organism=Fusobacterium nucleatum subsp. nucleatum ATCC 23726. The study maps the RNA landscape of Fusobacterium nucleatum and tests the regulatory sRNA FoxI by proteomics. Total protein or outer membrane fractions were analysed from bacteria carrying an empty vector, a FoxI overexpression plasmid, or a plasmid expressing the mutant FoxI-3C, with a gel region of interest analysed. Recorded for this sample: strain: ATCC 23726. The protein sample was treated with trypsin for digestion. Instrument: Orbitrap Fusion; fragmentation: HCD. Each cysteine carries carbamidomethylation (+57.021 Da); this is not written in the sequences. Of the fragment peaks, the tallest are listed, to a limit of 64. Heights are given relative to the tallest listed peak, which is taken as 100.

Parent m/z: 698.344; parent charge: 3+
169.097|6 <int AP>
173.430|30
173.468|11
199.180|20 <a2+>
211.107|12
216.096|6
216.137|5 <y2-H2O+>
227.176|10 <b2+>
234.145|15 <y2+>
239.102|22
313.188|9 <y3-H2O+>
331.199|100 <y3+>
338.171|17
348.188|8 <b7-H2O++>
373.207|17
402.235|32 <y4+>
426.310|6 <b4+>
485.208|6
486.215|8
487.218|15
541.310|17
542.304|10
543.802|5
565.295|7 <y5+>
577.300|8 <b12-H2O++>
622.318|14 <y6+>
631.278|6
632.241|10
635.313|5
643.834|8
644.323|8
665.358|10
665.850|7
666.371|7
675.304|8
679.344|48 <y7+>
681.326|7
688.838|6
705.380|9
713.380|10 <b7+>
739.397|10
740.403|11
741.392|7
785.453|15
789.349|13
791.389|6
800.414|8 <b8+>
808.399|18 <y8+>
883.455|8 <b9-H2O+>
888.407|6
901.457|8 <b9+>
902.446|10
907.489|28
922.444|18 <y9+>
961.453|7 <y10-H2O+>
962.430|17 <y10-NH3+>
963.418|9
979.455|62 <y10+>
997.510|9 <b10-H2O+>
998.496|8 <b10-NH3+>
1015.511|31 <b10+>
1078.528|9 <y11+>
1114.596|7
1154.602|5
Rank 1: ILKAN[Deamidated]GDSTNVGNEGGYAPSK [probable, 95%]
Modifications: deamidation on N5
Cleavages seen: 15 of 20
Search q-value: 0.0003
From protein: Enolase (eno, Q8RI55)
Residues: 192-212
Organism: Fusobacterium nucleatum
Precursor neutral mass: 2092.010 Da
Order not shown by the fragments: K3-A4, N5-D7, S20-K21